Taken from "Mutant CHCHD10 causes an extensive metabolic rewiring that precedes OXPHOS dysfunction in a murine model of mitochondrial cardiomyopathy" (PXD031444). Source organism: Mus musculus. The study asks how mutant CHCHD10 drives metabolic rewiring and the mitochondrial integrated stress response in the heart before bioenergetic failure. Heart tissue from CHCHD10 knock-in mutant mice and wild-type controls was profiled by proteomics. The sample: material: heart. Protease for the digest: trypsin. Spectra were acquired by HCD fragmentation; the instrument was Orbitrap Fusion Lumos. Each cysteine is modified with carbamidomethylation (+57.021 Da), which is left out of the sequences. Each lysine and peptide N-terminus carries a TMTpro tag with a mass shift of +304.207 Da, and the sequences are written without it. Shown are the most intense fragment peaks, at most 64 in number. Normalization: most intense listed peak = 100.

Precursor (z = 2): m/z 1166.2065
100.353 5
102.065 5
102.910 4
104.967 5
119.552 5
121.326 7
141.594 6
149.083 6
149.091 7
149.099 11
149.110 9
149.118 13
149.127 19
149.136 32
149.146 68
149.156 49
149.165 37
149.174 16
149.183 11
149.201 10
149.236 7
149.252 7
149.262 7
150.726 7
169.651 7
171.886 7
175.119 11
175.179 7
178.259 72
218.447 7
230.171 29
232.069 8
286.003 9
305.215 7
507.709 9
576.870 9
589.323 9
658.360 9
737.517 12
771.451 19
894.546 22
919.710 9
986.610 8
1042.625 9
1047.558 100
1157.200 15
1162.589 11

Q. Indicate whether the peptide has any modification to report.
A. No modification to report.

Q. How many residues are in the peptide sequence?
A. It contains 12 residues.

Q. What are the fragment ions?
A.
m/z 175.119: y1 +R
m/z 658.360: y6
m/z 771.451: y7 +L
m/z 1047.558: y9 +FE
m/z 1162.589: y10 +D
m/z 737.517: b1 +K
m/z 894.546: b7++
m/z 986.610: b9++ +AL
m/z 1157.200: precursor-H2O++
m/z 305.215: tag ion

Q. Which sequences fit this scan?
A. {"KKDFELNALNAR": "confident, 99%"}

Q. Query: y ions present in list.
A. y1, y6, y7, y9 and y10.